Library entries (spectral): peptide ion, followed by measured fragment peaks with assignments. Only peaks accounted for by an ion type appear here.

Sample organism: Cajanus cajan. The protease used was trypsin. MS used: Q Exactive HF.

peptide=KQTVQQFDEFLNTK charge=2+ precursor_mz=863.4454
130.086(1021) y1-NH3
147.113(4309) y1
188.103(1071) NT-CO internal
216.098(1275) NT internal
228.135(1184) VQ internal
230.150(1833) y2-H2O
239.150(4432) b2-H2O
240.135(5419) b2-NH3
245.077(1718) DE internal
248.160(8214) y2
257.125(1257) QQ internal
257.160(3998) b2
263.103(1066) FD internal
311.171(1237) QTV-H2O internal
329.182(3201) QTV internal
344.193(1304) y3-H2O
345.177(4079) y3-NH3
358.208(1618) b3
362.203(10000) y3
392.145(3988) FDE internal
457.277(3640) b4
475.288(5288) y4
539.212(1025) FDEF internal
622.356(4604) y5
751.399(4215) y6
866.423(2929) y7
975.491(3229) b8
1013.495(4932) y8
1104.533(4387) b9
1124.531(3522) y9-NH3
1141.548(3842) y9
1234.579(3423) b10-NH3
1251.605(6090) b10
1252.586(6963) y10-NH3
1269.609(3885) y10
1368.682(1046) y11
1469.724(5505) y12
1470.727(5923) y12 isotope
1580.761(1471) y13-NH3
Assignment confidence: 99%

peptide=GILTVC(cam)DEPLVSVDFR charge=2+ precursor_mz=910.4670
133.043(573) imm. C(cam)
143.118(2052) a2
171.113(1533) b2
173.129(660) TV-CO internal
175.119(889) y1
183.150(148) PL-CO internal
187.144(523) LT-CO internal
197.128(1447) LT-H2O internal
201.123(381) TV internal
211.144(384) PL internal
215.139(1324) LT internal
260.107(356) VC(cam) internal
276.064(789) C(cam)D internal
284.196(1246) b3
305.160(345) y2-NH3
310.212(367) PLV internal
322.187(9038) y2
367.234(2996) b4-H2O
385.244(1499) b4
405.107(902) C(cam)DE internal
437.214(913) y3
466.302(1109) b5-H2O
476.181(161) TVC(cam)D internal
536.282(435) y4
623.315(3921) y5
722.382(1164) y6
835.466(541) y7
914.509(196) y8-H2O
932.520(9883) y8
1043.553(923) y9-H2O
1061.563(4202) y9
1158.582(152) y10-H2O
1176.588(3792) y10
1318.609(207) y11-H2O
1319.599(796) y11-NH3
1336.620(10000) y11
1435.687(3486) y12
1536.736(2812) y13
1649.807(382) y14
Assignment confidence: 99%

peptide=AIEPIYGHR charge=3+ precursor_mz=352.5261
136.076(3879) imm. Y
157.134(7642) a2
158.093(1029) y1-NH3
175.119(4900) y1
183.150(3184) PI-CO internal
185.129(1367) b2
195.088(435) GH internal
211.144(411) PI internal
215.139(832) IE-CO internal
243.134(278) IE internal
266.636(353) y4^2
295.153(365) y2-NH3
312.178(886) y2
358.150(377) YGH internal
369.200(6582) y3
371.703(304) y6^2
427.218(277) y7-H2O^2
515.235(440) y4-NH3
532.263(10000) y4
628.320(274) y5-NH3
645.348(4333) y5
742.400(1196) y6
Assignment confidence: 99%